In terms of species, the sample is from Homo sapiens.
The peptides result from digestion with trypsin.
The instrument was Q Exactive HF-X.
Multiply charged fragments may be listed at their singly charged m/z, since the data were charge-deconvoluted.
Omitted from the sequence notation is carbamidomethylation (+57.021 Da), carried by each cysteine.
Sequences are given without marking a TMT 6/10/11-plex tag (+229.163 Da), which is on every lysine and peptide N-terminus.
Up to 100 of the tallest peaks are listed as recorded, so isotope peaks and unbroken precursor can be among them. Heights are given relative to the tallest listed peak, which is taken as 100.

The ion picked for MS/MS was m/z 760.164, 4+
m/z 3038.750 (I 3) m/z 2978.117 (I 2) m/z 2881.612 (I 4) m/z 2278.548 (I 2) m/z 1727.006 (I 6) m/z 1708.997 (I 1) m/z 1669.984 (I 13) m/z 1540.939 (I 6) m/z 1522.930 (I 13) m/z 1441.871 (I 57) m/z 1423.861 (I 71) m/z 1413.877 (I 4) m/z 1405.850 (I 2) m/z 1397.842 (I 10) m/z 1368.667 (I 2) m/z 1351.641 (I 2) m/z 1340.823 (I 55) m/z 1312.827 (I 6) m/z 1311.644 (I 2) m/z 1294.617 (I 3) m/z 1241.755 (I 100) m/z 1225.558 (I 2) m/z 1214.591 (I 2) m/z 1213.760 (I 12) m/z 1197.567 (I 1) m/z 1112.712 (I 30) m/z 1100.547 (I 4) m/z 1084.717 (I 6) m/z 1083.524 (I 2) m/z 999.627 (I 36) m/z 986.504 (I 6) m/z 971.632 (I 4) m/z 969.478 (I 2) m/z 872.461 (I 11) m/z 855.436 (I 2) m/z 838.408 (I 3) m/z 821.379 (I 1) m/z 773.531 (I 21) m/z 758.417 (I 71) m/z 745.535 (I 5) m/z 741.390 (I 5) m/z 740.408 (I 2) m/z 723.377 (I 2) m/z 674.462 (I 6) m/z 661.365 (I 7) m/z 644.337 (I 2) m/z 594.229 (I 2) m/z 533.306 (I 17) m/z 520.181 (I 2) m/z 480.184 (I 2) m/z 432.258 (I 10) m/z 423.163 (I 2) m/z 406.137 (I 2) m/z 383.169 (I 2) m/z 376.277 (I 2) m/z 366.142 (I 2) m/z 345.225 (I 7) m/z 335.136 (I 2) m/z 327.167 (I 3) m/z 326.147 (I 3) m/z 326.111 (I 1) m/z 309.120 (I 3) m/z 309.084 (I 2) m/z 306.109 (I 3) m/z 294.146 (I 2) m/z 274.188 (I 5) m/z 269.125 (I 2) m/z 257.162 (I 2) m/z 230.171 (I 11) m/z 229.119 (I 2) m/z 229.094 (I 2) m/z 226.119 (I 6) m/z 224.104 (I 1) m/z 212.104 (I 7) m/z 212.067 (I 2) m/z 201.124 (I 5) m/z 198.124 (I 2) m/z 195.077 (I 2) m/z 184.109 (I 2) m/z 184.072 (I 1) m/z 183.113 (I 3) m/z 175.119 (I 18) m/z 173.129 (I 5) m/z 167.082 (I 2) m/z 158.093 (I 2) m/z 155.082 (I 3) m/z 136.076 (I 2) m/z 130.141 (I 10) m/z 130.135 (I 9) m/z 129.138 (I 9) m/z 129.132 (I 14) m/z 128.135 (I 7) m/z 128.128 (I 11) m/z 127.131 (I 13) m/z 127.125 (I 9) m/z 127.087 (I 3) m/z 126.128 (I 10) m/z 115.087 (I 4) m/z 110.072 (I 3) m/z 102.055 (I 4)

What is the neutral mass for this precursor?
3036.627 Da, calculated as (m/z − 1.00728) × 4.

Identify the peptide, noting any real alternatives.
SKVPEIEVTVEGPNNNNPQTSAVR, probability 99%

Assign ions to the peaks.
102.055 = imm E, 126.128 = reporter ion, 127.087 = internal GP-CO, 127.125 = reporter ion, 127.131 = reporter ion, 128.128 = reporter ion, 128.135 = reporter ion, 129.132 = reporter ion, 129.138 = reporter ion, 130.135 = reporter ion, 130.141 = reporter ion, 155.082 = internal GP, 158.093 = y(1)-NH3, 173.129 = internal VT-CO, 175.119 = y(1), 183.113 = internal VT-H2O, 184.109 = internal PN-CO, 198.124 = internal PQ-CO, 201.124 = internal VT, 212.104 = internal PN, 226.119 = internal PQ, 229.094 = internal NN, 229.119 = internal EV, 230.171 = tag ion, 257.162 = y(2)-NH3, 269.125 = internal GPN, 274.188 = y(2), 326.147 = internal PNN, 327.167 = internal PQT, 345.225 = y(3), 383.169 = internal GPNN, 432.258 = y(4), 533.306 = y(5), 644.337 = y(6)-NH3, 661.365 = y(6), 674.462 = b(2), 740.408 = y(7)-H2O, 741.390 = y(7)-NH3, 745.535 = a(3), 758.417 = y(7), 773.531 = b(3), 855.436 = y(8)-NH3, 872.461 = y(8), 969.478 = y(9)-NH3, 971.632 = a(5), 986.504 = y(9), 999.627 = b(5), 1083.524 = y(10)-NH3, 1084.717 = a(6), 1100.547 = y(10), 1112.712 = b(6), 1197.567 = y(11)-NH3, 1213.760 = a(7), 1214.591 = y(11), 1241.755 = b(7), 1294.617 = y(12)-NH3, 1311.644 = y(12), 1312.827 = a(8), 1340.823 = b(8), 1351.641 = y(13)-NH3, 1368.667 = y(13), 1413.877 = a(9), 1423.861 = b(9)-H2O, 1441.871 = b(9), 1522.930 = b(10)-H2O, 1540.939 = b(10), 1669.984 = b(11), 1708.997 = b(12)-H2O, 1727.006 = b(12)